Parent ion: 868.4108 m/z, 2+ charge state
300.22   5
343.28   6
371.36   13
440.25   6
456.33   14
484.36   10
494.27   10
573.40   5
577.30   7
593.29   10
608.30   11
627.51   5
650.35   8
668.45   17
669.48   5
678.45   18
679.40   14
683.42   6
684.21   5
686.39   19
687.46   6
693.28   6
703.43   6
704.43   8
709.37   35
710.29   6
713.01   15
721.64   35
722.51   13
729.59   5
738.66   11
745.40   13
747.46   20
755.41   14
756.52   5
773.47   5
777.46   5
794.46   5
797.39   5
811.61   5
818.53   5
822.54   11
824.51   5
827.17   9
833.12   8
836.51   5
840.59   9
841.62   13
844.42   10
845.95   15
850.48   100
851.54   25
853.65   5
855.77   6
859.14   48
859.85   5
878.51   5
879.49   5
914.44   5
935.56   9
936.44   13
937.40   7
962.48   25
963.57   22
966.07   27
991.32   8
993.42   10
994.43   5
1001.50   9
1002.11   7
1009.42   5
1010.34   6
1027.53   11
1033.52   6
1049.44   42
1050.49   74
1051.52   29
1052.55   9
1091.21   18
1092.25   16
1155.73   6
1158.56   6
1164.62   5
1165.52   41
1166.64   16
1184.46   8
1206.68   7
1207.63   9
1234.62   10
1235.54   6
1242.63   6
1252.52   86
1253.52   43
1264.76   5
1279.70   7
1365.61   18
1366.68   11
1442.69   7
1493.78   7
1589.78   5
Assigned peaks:
494.27	y4
608.30	y5 +N
709.37	y6 +T
822.54	y7 +L
936.44	y8 +N
993.42	y9 +G
1050.49	y10 +G
1165.52	y11 +D
1252.52	y12 +S
1365.61	y13 +I
683.42	y13^2
1493.78	y15 +GA
747.46	y15^2
300.22	b3 +IEG
484.36	b5 +AI
686.39	b7 +SD
914.44	b10 +GGN
1027.53	b11 +L
1242.63	b13 +TN
1589.78	b16 +SME
1033.52	y10-NH3
1234.62	y12-H2O
668.45	b7-H2O
1009.42	b11-H2O
1442.69	b15-H2O
343.28	a4
456.33	a5
859.14	prec-H2O^2
669.48	b7-H2O 13C
687.46	b7 13C
710.29	y6 13C
937.40	y8 13C
994.43	y9 13C
1051.52	y10 13C
1166.64	y11 13C
1253.52	y12 13C
1366.68	y13 13C
Candidate: IEGAISDGGNLTNSMEK
ID confidence: secure
Next best: nothing close
PTMs: none; Calculated monoisotopic mass: 1734.8094 Da; Precursor mass error: -1.4 ppm; Share of listed intensity explained: 47%; Bond coverage: 13 of 16; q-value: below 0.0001; Precursor neutral mass: 1734.807 Da; Order not shown by the fragments: I1-E2, S14-E16

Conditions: Organisms in this study: Bathymodiolus thermophilus and Bathymodiolus azoricus. The sample: material: gill tissue. Digestion: trypsin. The fragment scans are low resolution (about ±0.5 m/z).